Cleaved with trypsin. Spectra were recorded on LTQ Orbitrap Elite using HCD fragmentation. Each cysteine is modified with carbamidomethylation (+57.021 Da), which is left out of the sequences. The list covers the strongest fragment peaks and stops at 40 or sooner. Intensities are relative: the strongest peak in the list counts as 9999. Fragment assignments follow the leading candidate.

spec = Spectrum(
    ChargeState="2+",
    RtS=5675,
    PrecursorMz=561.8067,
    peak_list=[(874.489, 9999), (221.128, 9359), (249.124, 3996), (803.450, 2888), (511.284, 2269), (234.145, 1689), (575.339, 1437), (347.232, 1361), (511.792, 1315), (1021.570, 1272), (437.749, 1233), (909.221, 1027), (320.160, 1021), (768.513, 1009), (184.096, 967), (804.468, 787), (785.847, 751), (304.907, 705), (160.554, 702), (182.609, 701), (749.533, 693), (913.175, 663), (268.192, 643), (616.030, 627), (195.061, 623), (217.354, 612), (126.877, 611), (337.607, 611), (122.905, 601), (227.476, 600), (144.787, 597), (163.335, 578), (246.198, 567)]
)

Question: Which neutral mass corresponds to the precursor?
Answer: Result 1121.599 Da; calc: (m/z − 1.00728) × 2.

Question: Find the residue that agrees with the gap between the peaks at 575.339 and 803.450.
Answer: Measured gap 228.111 versus residue mass 228.111: a match to lysine (K) with succinylation.

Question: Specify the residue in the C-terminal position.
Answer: Lysine, K.

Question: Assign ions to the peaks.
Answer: 221.128 a2 | 234.145 y2 | 249.124 b2 | 320.160 b3 | 347.232 y3 | 437.749 y7++ | 511.284 y8++ | 575.339 y5 | 803.450 y6 | 874.489 y7 | 1021.570 y8

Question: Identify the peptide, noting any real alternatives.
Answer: TFAK(+100.02)EVLSK (99%)

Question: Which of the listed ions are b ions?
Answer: b2 and b3.

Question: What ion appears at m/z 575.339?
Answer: The signal at m/z 575.339 is annotated y5: the last 5 residues (EVLSK), charge 1+.